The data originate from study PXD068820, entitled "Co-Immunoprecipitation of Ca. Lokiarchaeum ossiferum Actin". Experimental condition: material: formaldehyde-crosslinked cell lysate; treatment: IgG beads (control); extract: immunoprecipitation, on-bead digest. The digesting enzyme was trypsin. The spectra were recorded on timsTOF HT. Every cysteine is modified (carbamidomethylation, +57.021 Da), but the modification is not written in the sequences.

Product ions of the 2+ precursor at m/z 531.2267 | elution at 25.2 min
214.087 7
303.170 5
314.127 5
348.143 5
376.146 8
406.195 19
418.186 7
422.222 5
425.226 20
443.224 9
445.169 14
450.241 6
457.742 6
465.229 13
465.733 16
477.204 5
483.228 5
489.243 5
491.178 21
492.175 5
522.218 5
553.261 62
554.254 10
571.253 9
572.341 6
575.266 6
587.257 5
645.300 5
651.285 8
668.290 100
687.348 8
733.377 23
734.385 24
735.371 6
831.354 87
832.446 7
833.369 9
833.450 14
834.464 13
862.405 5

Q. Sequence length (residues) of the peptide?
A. 9 amino acid residues.

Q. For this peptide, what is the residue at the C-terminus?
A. K (lysine).

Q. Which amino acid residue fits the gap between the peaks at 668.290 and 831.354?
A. The distance between the peaks is 163.064, which fits the residue mass of tyrosine (Y), 163.063.

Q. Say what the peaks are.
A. b3-H2O at 376.146 | y4 at 406.195 | b4-H2O at 491.178 | precursor-H2O++ at 522.218 | y5 at 553.261 | y6 at 668.290 | y7 at 831.354

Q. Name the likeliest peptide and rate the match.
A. ETYDFGDSK (firm)

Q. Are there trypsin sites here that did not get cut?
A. No missed sites.